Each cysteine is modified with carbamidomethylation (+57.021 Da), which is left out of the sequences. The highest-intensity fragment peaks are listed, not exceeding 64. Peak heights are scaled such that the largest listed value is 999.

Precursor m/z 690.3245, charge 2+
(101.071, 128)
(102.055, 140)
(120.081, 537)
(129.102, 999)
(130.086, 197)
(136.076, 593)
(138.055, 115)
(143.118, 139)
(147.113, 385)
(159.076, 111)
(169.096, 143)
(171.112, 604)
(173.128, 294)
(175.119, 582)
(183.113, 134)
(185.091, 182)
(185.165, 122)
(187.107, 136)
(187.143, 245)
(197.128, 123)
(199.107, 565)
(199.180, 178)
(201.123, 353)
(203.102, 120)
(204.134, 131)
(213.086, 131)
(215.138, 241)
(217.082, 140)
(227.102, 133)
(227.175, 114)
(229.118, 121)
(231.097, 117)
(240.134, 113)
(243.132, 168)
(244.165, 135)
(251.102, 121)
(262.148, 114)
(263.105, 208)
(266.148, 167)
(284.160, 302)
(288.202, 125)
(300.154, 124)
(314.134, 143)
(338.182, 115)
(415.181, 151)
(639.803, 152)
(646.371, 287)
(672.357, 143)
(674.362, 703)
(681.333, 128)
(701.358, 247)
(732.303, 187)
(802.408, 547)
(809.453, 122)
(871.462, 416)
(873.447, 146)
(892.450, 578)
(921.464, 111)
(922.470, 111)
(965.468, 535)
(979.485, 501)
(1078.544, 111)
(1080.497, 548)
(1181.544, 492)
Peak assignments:
mz,ion
175.119,y1 +R
338.182,y2 +Y
701.358,y5 +YTV
802.408,y6 +T
965.468,y7 +Y
1080.497,y8 +D
1181.544,y9 +T
639.803,y10^2+ +P
199.107,b2 +TP
300.154,b3 +T
415.181,b4 +D
171.112,a2
314.134,int PTD
136.076,imm(Y)
Peptide candidates:
- TPTDYTYTVYR, probability 99%
Modified residues: none
Elemental formula: C63H90N14O21
Precursor error: -4.4 ppm
Bond coverage: 8 of 10
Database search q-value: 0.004
Measured neutral mass: 1378.634 Da
Peptide ends: one end was not made by the enzyme

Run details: Digestion enzyme: trypsin. Acquired on Q Exactive Plus with HCD.